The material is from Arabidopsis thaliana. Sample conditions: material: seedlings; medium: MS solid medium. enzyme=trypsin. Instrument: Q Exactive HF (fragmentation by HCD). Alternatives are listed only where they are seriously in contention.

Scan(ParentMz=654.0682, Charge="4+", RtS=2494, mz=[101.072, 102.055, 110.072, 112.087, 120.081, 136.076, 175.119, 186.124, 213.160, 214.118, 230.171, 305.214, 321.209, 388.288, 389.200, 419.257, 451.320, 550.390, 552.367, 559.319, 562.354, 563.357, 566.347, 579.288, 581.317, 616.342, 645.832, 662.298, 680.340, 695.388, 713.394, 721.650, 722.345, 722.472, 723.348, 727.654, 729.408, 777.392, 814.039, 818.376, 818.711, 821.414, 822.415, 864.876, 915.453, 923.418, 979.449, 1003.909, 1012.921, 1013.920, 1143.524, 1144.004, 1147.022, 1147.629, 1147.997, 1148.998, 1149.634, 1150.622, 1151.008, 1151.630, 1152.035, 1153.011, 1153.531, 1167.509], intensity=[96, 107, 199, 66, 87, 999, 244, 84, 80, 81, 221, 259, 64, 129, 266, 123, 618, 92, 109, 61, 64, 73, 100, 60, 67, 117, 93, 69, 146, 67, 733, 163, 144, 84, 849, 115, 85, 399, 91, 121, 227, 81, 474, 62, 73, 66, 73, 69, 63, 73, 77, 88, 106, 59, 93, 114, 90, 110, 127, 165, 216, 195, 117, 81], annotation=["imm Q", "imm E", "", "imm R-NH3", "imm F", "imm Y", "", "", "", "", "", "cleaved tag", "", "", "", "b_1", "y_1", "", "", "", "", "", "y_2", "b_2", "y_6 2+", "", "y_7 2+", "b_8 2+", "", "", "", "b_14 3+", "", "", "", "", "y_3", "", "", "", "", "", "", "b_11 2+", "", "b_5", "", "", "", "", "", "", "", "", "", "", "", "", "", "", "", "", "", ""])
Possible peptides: {"[+304.2071]-NC[+57.0215]SQEERDEFERYDK[+304.2071]": "99%"}
Mods: a TMTpro tag on the N-terminus, carbamidomethylation on C2 and a TMTpro tag on K15 | Formula: C97[13C]14H171N27[15N]4O39S | Precursor error: +0.6 ppm | Bond coverage: 9 of 14 | Stretches of unproven order: S3-E5, E6-D8, F10-E11